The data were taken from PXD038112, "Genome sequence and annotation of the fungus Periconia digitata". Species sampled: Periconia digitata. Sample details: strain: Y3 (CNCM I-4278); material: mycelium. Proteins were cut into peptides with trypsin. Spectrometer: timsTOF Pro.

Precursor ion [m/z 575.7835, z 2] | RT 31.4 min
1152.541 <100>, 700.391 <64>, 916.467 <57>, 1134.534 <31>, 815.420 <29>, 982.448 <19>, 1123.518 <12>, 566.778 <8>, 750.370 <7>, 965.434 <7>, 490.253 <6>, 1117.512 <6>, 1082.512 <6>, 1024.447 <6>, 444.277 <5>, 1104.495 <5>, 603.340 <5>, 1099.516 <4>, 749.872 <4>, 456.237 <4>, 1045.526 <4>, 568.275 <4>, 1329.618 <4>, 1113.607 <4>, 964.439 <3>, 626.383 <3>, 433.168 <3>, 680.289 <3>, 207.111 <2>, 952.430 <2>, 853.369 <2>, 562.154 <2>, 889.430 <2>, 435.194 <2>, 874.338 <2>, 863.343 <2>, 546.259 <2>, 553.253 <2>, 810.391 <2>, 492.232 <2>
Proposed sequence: SFTDPLDISR, confident, 99%
Mods: none | Calculated mass: 1149.5666 Da | Mass error: -12.3 ppm | Bond coverage: 6 of 9 | Protein match: Glutathione S-transferase II (PDIGIT_LOCUS14204, A0A9W4XWK6) | Position in protein: 139-148 | Organism: Periconia digitata | Observed mass: 1149.552 Da | Termini: one end was not made by the enzyme
Interpreted peaks: 700.391 -> y6, 916.467 -> y8, 815.420 -> y7, 566.778 -> prec-18^2+, 490.253 -> y4, 603.340 -> y5, 1045.526 -> y9-18, 433.168 -> b4-18, 207.111 -> a2, 889.430 -> b8